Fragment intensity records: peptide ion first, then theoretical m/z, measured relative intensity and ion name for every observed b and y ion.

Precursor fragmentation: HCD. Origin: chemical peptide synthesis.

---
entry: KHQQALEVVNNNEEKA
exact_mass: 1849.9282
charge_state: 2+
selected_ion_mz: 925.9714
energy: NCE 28
ms2:
  218.150: 21  # y2
  266.161: 25  # b2
  347.193: 12  # y3
  394.220: 12  # b3
  476.235: 4  # y4
  522.278: 4  # b4
  590.278: 4  # y5
  593.315: 12  # b5
  688.357: 4  # b12^2
  704.321: 8  # y6
  706.399: 17  # b6
  752.879: 8  # b13^2
  817.400: 25  # b14^2
  818.364: 21  # y7
  835.442: 17  # b7
  861.924: 100  # y15^2
  881.448: 29  # b15^2
  934.510: 21  # b8
  1016.501: 12  # y9
  1033.579: 25  # b9
  1145.543: 12  # y10
  1147.622: 4  # b10
  1258.627: 8  # y11
  1329.664: 8  # y12

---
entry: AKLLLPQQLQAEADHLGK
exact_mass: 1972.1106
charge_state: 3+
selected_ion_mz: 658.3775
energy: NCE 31
ms2:
  147.113: 5  # y1
  200.139: 24  # b2
  204.134: 13  # y2
  313.223: 11  # b3
  317.218: 6  # y3
  382.755: 5  # b7^2
  385.196: 1  # y7^2
  420.714: 3  # y8^2
  426.307: 21  # b4
  446.784: 8  # b8^2
  454.277: 17  # y4
  503.326: 2  # b9^2
  539.392: 39  # b5
  541.285: 4  # y10^2
  569.304: 6  # y5
  605.315: 4  # y11^2
  636.444: 2  # b6
  640.341: 16  # y6
  669.344: 2  # y12^2
  717.870: 100  # y13^2
  764.503: 10  # b7
  769.384: 17  # y7
  774.412: 24  # y14^2
  830.954: 4  # y15^2
  840.421: 45  # y8
  885.499: 2  # b16^2
  887.497: 6  # y16^2
  892.561: 14  # b8
  968.480: 24  # y9
  1005.646: 6  # b9
  1081.564: 15  # y10
  1133.704: 2  # b10
  1209.622: 10  # y11
  1434.734: 7  # y13

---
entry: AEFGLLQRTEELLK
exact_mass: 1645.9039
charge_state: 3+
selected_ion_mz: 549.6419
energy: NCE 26
ms2:
  147.113: 2  # y1
  201.087: 19  # b2
  260.197: 2  # y2
  348.155: 1  # b3
  508.790: 3  # y8^2
  565.332: 9  # y9^2
  621.874: 4  # y10^2
  650.385: 30  # y11^2
  723.919: 100  # y12^2
  788.441: 7  # y13^2

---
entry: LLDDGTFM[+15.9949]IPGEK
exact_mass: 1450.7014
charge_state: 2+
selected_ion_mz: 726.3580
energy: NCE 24
ms2:
  147.113: 4  # y1
  227.175: 44  # b2
  333.177: 5  # y3
  342.202: 16  # b3
  430.230: 100  # y4
  457.229: 13  # b4
  498.247: 1  # y9^2
  514.251: 3  # b5
  543.314: 12  # y5
  555.760: 1  # y10^2
  613.274: 10  # y11^2
  615.298: 5  # b6
  669.816: 14  # y12^2
  690.349: 13  # y6
  762.367: 2  # b7
  837.417: 28  # y7
  909.402: 11  # b8
  938.465: 12  # y8
  995.487: 26  # y9
  1022.486: 18  # b9
  1110.514: 23  # y10
  1225.541: 97  # y11
  1305.603: 2  # b12
  1338.625: 6  # y12

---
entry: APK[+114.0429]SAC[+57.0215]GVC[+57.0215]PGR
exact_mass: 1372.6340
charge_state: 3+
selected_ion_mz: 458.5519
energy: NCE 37
ms2:
  165.100: 4  # y3^2
  169.097: 4  # b2
  175.119: 45  # y1
  232.140: 9  # y2
  285.156: 4  # b5^2
  329.193: 76  # y3
  411.235: 6  # b3
  489.224: 100  # y4
  498.267: 8  # b4
  569.304: 10  # b5
  588.292: 10  # y5
  645.314: 26  # y6
  786.356: 20  # b7
  963.414: 8  # y9

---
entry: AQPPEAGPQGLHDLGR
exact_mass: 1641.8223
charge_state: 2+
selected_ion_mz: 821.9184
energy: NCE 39
ms2:
  175.119: 52  # y1
  200.103: 35  # b2
  232.140: 15  # y2
  345.224: 100  # y3
  460.251: 17  # y4
  496.767: 21  # y9^2
  525.278: 14  # y10^2
  560.797: 15  # y11^2
  597.310: 27  # y5
  625.318: 3  # y12^2
  673.844: 19  # y13^2
  710.394: 14  # y6
  722.371: 27  # y14^2
  767.416: 42  # y7
  895.474: 6  # y8
  992.527: 42  # y9
  1049.549: 50  # y10
  1120.586: 42  # y11
  1249.628: 28  # y12
  1346.681: 40  # y13
  1443.734: 11  # y14